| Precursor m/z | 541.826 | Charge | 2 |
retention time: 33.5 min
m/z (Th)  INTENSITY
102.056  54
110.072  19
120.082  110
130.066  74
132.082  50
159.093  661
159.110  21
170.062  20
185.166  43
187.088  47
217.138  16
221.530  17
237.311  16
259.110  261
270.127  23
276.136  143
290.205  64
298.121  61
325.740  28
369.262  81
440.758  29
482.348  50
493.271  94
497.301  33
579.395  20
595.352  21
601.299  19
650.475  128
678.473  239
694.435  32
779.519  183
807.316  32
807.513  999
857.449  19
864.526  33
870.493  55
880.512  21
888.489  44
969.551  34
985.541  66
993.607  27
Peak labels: 276.14 -> y2 +WA | 601.30 -> y5 +PVE | 870.49 -> y7 +RL | 969.55 -> y8 +V | 369.26 -> b3 +IVR | 482.35 -> b4 +L | 579.40 -> b5 +P | 290.21 -> b5^2+ | 678.47 -> b6 +V | 807.51 -> b7 +E | 993.61 -> b8 +W | 497.30 -> b8^2+ | 185.17 -> a2 | 650.48 -> a6 | 779.52 -> a7 | 102.06 -> E immonium | 159.09 -> W immonium
Possible identities:
1. IVRLPVEWA - 0.99
Formula: C52H83N13O12 | Matched intensity: 71% | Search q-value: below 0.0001 | Measured neutral mass: 1081.637 Da | Stretches of unproven order: none

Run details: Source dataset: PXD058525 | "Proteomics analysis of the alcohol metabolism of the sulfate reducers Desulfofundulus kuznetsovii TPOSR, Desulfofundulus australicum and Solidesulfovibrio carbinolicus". Conditions of this sample: material: cells; genotype: wild type; treatment: electron donor: ethanol; dose: 20 mM; medium: sulfate basal medium with cobalt and vitamin B12; time: mid-exponential phase. Proteolysis: trypsin. The mass spectrometer used was Orbitrap Exploris 480, with HCD as the fragmentation method.